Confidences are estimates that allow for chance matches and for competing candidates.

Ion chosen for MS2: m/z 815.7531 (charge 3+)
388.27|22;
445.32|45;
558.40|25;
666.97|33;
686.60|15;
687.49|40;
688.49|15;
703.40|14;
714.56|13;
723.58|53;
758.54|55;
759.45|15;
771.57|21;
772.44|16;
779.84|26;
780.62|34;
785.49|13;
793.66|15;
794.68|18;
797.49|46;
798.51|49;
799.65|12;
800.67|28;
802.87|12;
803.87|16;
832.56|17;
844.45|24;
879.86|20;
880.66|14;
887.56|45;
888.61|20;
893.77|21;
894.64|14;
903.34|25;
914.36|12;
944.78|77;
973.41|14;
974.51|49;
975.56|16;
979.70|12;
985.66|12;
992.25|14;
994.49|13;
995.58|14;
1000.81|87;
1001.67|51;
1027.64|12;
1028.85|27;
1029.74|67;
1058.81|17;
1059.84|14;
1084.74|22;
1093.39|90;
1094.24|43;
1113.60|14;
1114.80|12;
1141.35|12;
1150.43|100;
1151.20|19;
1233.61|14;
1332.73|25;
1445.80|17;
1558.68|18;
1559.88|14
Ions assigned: {"y3": 388.27, "y4": 445.32, "y5": 558.40, "b13++": 666.97, "y6": 687.49, "y6 13C": 688.49, "b6": 703.40, "b14-H2O++": 714.56, "b14++": 723.58, "y7": 758.54, "y7 13C": 759.45, "b15++": 779.84, "b7": 832.56, "b16++": 844.45, "b17++": 879.86, "y8": 887.56, "y8 13C": 888.61, "b8": 903.34, "b18++": 944.78, "b9": 974.51, "b9 13C": 975.56, "b19-H2O++": 992.25, "y9 or b19++": 1000.81, "b20++": 1029.74, "b21-H2O++": 1084.74, "b21++": 1093.39, "y10": 1113.60, "y10 13C": 1114.80, "b22-H2O++": 1141.35, "b22++": 1150.43, "b12": 1233.61, "b13": 1332.73, "b14": 1445.80, "b15": 1558.68, "b15 13C": 1559.88}
First choice: EVVEM[+15.9949]VEAAGSDVLIEAELGQIK (99%)
Explained intensity: 66% | Cleavages seen: 15 of 22 | Source protein: Fructose-bisphosphate aldolase class 2 (fba, D4GYE0) | Protein positions: 130-152

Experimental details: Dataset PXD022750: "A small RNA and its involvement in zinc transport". Organism: Haloferax volcanii. Sample details: strain: H66; genotype: wild type; material: cells; extract: cytosolic fraction; medium: Hv-Ca medium with uracil; time: exponential phase (OD650 0.6-0.74). Digestion of the proteins employed trypsin. Setup: LTQ Orbitrap Velos, CID. The fragment scans are low resolution (about ±0.5 m/z).